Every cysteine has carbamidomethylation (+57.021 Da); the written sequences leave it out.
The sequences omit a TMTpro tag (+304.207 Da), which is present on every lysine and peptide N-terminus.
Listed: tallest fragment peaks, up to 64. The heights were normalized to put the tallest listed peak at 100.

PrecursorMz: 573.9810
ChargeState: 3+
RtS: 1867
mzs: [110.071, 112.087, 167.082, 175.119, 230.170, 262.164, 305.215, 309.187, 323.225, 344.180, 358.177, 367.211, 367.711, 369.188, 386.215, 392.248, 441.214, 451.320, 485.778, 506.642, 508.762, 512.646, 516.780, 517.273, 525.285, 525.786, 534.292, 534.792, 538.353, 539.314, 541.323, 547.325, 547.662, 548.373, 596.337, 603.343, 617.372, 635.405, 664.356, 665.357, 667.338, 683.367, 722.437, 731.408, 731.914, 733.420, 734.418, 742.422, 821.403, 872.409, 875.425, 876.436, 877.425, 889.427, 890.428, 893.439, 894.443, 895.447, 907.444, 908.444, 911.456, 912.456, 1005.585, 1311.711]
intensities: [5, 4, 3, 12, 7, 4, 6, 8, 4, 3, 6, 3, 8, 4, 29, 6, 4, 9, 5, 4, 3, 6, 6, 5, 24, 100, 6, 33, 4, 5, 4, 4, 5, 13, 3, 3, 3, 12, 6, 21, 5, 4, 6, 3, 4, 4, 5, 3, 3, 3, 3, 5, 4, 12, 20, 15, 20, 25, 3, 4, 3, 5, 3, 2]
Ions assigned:
y(1) +K	451.320
y(2) +S	538.353
y(3) +P	635.405
y(4) +S	722.437
y(7) +PSV	1005.585
b(1) +S	392.248
b(3)++ +RS(ph)	358.177
b(3)-H3PO4	617.372
b(3)-H3PO4++	309.187
b(5)-H2O++	441.214
prec-H3PO4+++	541.323
R-NH3 immonium	112.087
cleaved tag	305.215
Call: SRS(ph)PSVSPSK (high, 85%)
Chemical formula: C58[13C]14H125N16[15N]4O25P
Explained intensity: 13%
Bonds covered: 6 of 9
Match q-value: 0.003
From protein: Syndetin (VPS50, Q96JG6)
Neutral mass: 1718.921 Da
Termini: one end was not made by the enzyme

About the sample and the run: Sampled organism(s): Homo sapiens. Sample conditions: strain: HEC-50B; material: cells; time: 12 days culture; extract: phosphopeptides (Fe-NTA enrichment); mixed conditions: wild type and MAPK14 knockout, 2D monolayer and 3D spheroid; fraction: 1. Protease for the digest: trypsin. Spectra from Orbitrap Exploris 480, fragmentation method HCD.